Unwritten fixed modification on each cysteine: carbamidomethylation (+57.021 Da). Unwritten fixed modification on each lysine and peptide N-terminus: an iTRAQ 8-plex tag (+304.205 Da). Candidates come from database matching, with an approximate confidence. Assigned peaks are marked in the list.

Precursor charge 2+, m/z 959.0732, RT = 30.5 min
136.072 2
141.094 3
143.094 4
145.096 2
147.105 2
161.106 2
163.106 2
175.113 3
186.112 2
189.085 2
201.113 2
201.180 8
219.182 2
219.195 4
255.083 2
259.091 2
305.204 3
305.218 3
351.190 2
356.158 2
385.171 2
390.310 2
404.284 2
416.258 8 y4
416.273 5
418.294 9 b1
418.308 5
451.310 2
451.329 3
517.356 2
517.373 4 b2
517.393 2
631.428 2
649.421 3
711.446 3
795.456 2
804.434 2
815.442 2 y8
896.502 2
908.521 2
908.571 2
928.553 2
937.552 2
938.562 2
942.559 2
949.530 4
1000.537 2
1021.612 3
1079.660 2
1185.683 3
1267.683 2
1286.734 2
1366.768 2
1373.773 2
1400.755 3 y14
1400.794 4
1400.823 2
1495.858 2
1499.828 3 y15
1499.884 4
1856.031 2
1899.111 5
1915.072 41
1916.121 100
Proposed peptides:
- IVNTGTVLQVGDGIAR (90%)
Mods: only the fixed ones; Molecular formula: C76[13C]7H145N24[15N]O26; Monoisotopic mass: 1916.0998 Da; Matched intensity: 10%; Bond coverage: 4 of 15; Measured neutral mass: 1916.132 Da; Order not fixed by the main ion series: N3-L8, Q9-D12, G13-R16

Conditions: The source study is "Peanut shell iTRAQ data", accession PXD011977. Source organism: Arachis hypogaea. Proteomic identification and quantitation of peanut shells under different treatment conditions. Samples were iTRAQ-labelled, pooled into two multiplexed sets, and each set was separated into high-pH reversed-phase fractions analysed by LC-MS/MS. Recorded for this sample: run type: fraction series; material: shell; extract: high-pH reversed-phase peptide fraction; itraq channels: mixed treatment conditions. Peptides were produced with trypsin as the protease. Source instrument: TripleTOF 5600.